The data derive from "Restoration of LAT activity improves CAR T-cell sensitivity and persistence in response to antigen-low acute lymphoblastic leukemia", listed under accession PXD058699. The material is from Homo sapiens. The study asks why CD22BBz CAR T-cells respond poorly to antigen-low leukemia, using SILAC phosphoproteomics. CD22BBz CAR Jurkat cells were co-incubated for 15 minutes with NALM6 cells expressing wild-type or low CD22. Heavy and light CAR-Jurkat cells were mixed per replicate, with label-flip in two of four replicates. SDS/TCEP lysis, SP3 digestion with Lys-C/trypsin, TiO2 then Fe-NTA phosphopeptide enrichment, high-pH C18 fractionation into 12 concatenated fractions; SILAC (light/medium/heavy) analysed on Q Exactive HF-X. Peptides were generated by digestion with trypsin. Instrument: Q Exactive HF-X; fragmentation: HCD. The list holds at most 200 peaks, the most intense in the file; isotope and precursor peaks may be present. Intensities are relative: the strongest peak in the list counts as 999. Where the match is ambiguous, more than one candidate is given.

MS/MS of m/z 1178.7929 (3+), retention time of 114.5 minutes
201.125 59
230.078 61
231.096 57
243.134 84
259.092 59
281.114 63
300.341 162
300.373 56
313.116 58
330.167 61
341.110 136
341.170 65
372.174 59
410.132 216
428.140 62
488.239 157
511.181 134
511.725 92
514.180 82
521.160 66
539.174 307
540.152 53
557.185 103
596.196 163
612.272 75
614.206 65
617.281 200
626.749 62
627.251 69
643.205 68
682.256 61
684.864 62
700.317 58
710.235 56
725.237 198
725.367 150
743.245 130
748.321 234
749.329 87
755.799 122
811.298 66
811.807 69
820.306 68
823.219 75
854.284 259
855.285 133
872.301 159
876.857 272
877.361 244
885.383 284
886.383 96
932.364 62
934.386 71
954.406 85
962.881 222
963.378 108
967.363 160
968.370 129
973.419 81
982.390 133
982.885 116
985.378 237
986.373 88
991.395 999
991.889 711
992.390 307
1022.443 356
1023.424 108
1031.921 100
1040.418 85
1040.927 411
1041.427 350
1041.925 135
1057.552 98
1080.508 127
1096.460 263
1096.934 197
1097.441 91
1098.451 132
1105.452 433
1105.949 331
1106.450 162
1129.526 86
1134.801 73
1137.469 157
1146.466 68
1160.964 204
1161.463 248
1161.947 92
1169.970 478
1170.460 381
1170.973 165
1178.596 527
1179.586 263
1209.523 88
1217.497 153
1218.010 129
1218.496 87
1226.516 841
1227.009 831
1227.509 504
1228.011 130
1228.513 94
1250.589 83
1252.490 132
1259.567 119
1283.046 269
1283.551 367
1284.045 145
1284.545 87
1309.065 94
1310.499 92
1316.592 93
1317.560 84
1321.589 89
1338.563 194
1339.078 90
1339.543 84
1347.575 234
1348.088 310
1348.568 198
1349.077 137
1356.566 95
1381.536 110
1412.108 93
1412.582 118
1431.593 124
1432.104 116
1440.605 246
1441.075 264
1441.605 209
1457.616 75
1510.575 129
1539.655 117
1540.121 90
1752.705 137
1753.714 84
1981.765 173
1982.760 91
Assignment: EDNS(+79.97)EGEEILEEVGGDLEEEDDHHMEFC(+57.02)R(+6.02), 99%
Modified residues: phosphorylation on S4, carbamidomethylation on C28 and a heavy SILAC label on R29
Formula: C133[13C]6H207N38O64PS2
Monoisotopic mass: 3533.3492 Da
Precursor error: +2.2 ppm
Residues the ladder does not order: E1-D2, N3-E5, G15-D16, C28-R29
Identified fragments: 230.078 (internal DN); 231.096 (internal EE-CO); 243.134 (internal EI); 259.092 (internal EE); 341.110 (b3-H2O); 341.170 (y2); 372.174 (internal EEI); 428.140 (b4-H3PO4); 488.239 (y3); 511.725 (y7^2); 557.185 (b5-H3PO4); 614.206 (b6-H3PO4); 617.281 (y4); 626.749 (y9^2); 627.251 (y9^2 M+1); 743.245 (b7-H3PO4); 748.321 (y5); 749.329 (y5 M+1); 755.799 (y11^2); 811.298 (y12-H2O^2); 811.807 (y12-H2O^2 M+1); 820.306 (y12^2); 823.219 (b7-H2O); 872.301 (b8-H3PO4); 876.857 (y13^2); 877.361 (y13^2 M+1); 885.383 (y6); 886.383 (y6 M+1); 962.881 (y15^2); 963.378 (y15^2 M+1); 982.390 (y16-H2O^2); 982.885 (y16-H2O^2 M+1); 985.378 (b9-H3PO4); 986.373 (b9-H3PO4 M+1); 991.395 (y16^2); 991.889 (y16^2 M+1); 992.390 (y16^2 M+2); 1022.443 (y7); 1031.921 (y17-H2O^2); 1040.927 (y17^2); 1041.427 (y17^2 M+1); 1041.925 (y17^2 M+2); 1096.934 (y18-NH3^2); 1097.441 (y27^3); 1098.451 (b10-H3PO4); 1105.452 (y18^2); 1105.949 (y18^2 M+1); 1106.450 (y18^2 M+2); 1137.469 (y8); 1160.964 (y19-H2O^2); 1161.463 (y19-H2O^2 M+1); 1169.970 (y19^2); 1217.497 (y20-H2O^2); 1226.516 (y20^2); 1227.009 (y20^2 M+1); 1227.509 (y20^2 M+2); 1228.011 (y20^2 M+3); 1252.490 (y9); 1283.046 (y21^2); 1283.551 (y21^2 M+1); 1284.045 (y21^2 M+2); 1284.545 (y21^2 M+3); 1338.563 (y22-H2O^2); 1347.575 (y22^2); 1348.088 (y22^2 M+1); 1381.536 (y10); 1412.108 (y23^2); 1431.593 (y24-H2O^2); 1432.104 (y24-H2O^2 M+1); 1440.605 (y24^2); 1510.575 (y11); 1539.655 (y26-H3PO4^2); 1752.705 (y13); 1753.714 (y13 M+1); 1981.765 (y16); 1982.760 (y16 M+1)